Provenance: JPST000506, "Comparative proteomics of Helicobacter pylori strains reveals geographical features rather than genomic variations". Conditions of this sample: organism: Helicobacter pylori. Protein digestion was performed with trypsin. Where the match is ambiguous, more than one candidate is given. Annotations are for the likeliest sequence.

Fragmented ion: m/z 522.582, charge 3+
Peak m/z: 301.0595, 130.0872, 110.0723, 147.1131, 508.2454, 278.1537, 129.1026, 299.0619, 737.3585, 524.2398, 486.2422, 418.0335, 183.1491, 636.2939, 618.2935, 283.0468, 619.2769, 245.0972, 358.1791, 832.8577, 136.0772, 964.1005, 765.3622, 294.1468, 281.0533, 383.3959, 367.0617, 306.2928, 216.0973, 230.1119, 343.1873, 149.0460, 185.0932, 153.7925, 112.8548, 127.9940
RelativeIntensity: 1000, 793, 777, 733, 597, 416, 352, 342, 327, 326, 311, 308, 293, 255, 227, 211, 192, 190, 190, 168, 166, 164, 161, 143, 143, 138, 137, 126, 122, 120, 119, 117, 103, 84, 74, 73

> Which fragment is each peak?
147.11 [y1] | 278.15 [y2] | 508.25 [y4] | 636.29 [y5] | 737.36 [y6] | 245.10 [b2] | 358.18 [b3] | 486.24 [b4] | 129.10 [y1-H2O] | 130.09 [y1-NH3] | 618.29 [y5-H2O] | 619.28 [y5-NH3] | 216.10 [internal TN] | 230.11 [internal QT]

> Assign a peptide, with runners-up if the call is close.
{"M[+15.9949]PIQTNQTQTEMK": 0.99}

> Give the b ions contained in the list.
b2, b3 and b4.

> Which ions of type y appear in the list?
y1, y2, y4, y5 and y6.

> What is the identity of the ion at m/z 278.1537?
The identity of the m/z 278.1537 peak is y2: the last 2 residues (MK), charge 1+.

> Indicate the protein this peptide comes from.
SPOR domain-containing protein (F7218_00255, A0A7K1NY59, Helicobacter pylori), residues 107 to 119; the same sequence is also encoded elsewhere (other genes: 5).